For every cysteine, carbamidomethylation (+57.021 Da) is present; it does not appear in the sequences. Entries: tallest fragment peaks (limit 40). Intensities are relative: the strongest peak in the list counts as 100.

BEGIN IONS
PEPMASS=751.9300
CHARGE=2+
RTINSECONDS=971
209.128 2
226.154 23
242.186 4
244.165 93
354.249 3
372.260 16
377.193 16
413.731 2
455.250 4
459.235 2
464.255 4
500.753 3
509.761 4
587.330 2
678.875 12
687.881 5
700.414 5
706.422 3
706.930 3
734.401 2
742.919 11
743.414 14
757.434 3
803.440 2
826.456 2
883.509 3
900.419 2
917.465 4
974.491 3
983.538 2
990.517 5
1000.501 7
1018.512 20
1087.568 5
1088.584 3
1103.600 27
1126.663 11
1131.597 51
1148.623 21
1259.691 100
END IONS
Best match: YGRPLLGCTIKPK
ID confidence: confident, 99%
Modified residues: only the fixed ones
Chemical formula: C68H115N19O17S
Calculated mass: 1501.8439 Da
Precursor mass error: +1.0 ppm
Measured neutral mass: 1501.845 Da
Annotated peaks: 1259.69 -> b11 | 244.17 -> y2 | 1131.60 -> b10 | 1103.60 -> a10 | 226.15 -> y2-18 | 1018.51 -> b9 | 372.26 -> y3 | 377.19 -> b3 | 743.41 -> p-17^2+ | 678.88 -> b12^2+ | 1126.66 -> y10 | 742.92 -> p-18^2+ | 1000.50 -> b9-18 | 990.52 -> a9 | 700.41 -> b6 | 917.47 -> b8 | 509.76 -> b9^2+ | 242.19 -> IK internal | 500.75 -> b9-18^2+ | 354.25 -> y3-18 | 757.43 -> b7 | 587.33 -> b5 | 803.44 -> y7 | 459.24 -> b8^2+

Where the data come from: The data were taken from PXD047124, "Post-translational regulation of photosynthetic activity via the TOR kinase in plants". organism=Nicotiana benthamiana. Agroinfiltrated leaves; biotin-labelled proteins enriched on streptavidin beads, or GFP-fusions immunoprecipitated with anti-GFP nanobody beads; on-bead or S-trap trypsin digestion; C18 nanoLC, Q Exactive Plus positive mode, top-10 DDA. Sample conditions: material: leaf; treatment: vehicle (DMSO). Digest: trypsin. The method of fragmentation was HCD.